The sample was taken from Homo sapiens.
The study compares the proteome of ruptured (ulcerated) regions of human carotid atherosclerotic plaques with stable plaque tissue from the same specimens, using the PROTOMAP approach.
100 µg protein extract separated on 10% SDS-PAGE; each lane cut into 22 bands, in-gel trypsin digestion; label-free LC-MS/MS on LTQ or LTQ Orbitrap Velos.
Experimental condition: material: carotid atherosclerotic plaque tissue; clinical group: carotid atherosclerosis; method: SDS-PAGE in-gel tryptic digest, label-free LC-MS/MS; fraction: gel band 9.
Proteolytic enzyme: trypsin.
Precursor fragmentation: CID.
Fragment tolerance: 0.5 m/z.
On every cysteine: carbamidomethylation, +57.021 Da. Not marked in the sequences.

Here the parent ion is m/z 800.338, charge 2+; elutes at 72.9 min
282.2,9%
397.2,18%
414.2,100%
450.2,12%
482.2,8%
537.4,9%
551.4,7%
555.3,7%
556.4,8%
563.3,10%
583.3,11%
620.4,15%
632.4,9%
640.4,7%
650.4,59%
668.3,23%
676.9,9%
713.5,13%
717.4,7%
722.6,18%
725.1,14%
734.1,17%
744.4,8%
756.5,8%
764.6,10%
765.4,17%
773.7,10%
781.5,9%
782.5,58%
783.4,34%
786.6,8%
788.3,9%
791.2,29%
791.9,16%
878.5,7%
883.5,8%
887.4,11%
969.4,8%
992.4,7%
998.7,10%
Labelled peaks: y(4)-18 = 414.2, b(14)^2+ = 734.1, b(12)^2+ = 620.4, y(7) = 713.5, b(8) = 887.4, y(10) = 998.7, b(13)^2+ = 676.9, a(3) = 282.2, b(7) = 788.3, b(10)^2+ = 556.4, y(9) = 883.5, y(11)-18^2+ = 555.3, b(6) = 717.4
Proposed sequence: [Formyl]-HGSYEDAVHSGALND
Confidence in the match: tentative, 45%
Alternative assignments: HGS[Formyl]YEDAVHSGALND (speculative, 35%)
The peaks do not settle the modification site.
Neutral mass: 1598.661 Da